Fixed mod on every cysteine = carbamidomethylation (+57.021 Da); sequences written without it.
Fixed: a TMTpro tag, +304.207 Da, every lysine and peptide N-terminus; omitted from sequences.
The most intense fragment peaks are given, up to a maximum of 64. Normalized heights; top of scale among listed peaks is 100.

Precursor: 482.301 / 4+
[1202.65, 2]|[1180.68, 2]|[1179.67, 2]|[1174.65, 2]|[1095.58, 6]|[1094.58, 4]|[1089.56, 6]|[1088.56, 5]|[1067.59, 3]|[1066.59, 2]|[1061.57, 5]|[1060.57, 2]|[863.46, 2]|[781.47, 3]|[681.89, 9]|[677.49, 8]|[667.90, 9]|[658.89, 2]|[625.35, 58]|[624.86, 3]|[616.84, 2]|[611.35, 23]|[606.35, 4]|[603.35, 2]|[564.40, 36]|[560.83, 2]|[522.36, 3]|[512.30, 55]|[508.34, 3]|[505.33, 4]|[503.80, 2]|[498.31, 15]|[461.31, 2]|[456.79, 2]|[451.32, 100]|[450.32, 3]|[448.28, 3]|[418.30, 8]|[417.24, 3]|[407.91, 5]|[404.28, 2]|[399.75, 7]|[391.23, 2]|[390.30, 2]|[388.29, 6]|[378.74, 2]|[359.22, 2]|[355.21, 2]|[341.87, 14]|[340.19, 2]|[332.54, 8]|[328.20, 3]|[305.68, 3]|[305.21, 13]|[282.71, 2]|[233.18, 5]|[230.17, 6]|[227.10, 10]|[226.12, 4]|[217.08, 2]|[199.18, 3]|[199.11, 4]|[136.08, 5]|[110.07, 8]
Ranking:
1. LSHRPQPELLK [99%]
Mods: only the fixed ones; Elemental formula: C75[13C]14H150N20[15N]4O22; Intensity explained: 68%; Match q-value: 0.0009; Protein match: Max-binding protein MNT (MNT, Q99583); Order not fixed by the main ion series: H3-R4
Peak annotations: 110.07 = imm H, 199.11 = internal PE-CO, 226.12 = internal PQ, 227.10 = internal PE, 282.71 = y2^2, 305.21 = tag ion, 340.19 = internal PEL, 341.87 = b6^3, 390.30 = a1, 391.23 = b4-NH3^2, 399.75 = b4^2, 417.24 = b8^3, 418.30 = b1, 448.28 = b5^2, 451.32 = y1, 503.80 = b6-NH3^2, 505.33 = b2, 512.30 = b6^2, 560.83 = b7^2, 564.40 = y2, 616.84 = b8-NH3^2, 625.35 = b8^2, 677.49 = y3, 681.89 = b9^2, 781.47 = b4-NH3

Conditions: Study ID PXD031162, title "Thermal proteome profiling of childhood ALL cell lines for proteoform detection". The sample is from Homo sapiens. Protein digestion was performed with trypsin. Spectra were acquired by HCD fragmentation; the instrument was Q Exactive HF.